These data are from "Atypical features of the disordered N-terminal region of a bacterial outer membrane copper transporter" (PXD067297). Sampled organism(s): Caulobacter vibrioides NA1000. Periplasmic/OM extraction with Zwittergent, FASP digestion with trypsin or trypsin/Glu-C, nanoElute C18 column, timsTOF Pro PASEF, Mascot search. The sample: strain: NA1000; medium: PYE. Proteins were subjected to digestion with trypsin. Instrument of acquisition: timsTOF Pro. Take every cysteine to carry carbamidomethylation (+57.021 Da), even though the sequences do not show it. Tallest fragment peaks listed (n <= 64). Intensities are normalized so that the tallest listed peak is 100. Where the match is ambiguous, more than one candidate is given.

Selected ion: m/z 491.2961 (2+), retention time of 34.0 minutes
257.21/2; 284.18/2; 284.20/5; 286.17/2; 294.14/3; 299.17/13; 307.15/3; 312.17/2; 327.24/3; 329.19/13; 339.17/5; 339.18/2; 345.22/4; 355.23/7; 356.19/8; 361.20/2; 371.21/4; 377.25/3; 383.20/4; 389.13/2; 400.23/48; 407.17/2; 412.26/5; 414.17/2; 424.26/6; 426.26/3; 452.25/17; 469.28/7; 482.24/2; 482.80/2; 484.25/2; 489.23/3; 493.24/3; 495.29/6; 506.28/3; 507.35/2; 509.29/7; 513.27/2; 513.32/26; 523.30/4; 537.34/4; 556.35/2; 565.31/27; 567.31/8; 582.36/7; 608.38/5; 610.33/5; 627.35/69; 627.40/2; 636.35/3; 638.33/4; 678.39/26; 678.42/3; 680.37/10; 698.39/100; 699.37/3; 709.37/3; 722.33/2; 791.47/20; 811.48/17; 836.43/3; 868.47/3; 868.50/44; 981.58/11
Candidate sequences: {"LGLANLAGPR": "99%"}
Molecular formula: C43H76N14O12
Calculated monoisotopic mass: 980.5767 Da
Precursor error: +0.9 ppm
Explained intensity: 66%
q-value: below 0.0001
Source protein: Oxidoreductase (CCNA_01834, A0A0H3C977)
Residues: 462-471
Taxon: Caulobacter vibrioides
Precursor neutral mass: 980.578 Da
Order taken from the database: G8-R10
Fragment matches:
ion	m/z
b3	284.20
LAN internal	299.17
y3-NH3	312.17
a4	327.24
y3	329.19
b4	355.23
GLAN internal	356.19
y4-NH3	383.20
y4	400.23
LANL internal	412.26
b5-NH3	452.25
b5	469.28
y5	513.32
b6	582.36
y6-NH3	610.33
y6	627.35
y7	698.39
y8	811.48
y9	868.50
parent	981.58